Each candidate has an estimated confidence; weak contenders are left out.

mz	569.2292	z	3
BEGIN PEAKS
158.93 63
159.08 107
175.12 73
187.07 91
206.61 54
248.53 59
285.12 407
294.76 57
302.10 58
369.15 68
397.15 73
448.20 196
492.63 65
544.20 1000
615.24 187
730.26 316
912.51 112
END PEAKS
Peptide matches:
1. YFHINDGEDAGSDHE [90%]
Modifications: none
Elemental formula: C72H96N20O29
Calculated monoisotopic mass: 1704.6652 Da
Mass error: +0.3 ppm
Intensity explained: 82%
Cleavages seen: 5 of 14
Protein's organism: Caenorhabditis elegans
Peaks accounted for:
159.08: GE-CO internal
187.07: GE internal
285.12: y2
302.10: DGE internal
397.15: GSDH internal
448.20: b3
544.20: y5
615.24: y6
730.26: y7

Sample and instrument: The sample was taken from Caenorhabditis elegans. Whole-worm lysate pulldown with biotinylated modified RNA baits; TCEP reduction, iodoacetamide alkylation, Lys-C/trypsin digestion, C18 desalting; nano RP-LC (50 cm EASY-Spray C18, 4 h gradient) on Q Exactive, DDA top-15 HCD; MaxQuant, iBAQ. Experimental condition: material: whole worm lysate, RNA bait pulldown; time: gravid adult; medium: NGM plates with E. coli HB101. Proteolysis was carried out with trypsin. Mass spectrometer: Q Exactive. Peaks come from MaxQuant's processed lists, in which most multiply charged fragments are given as 1+.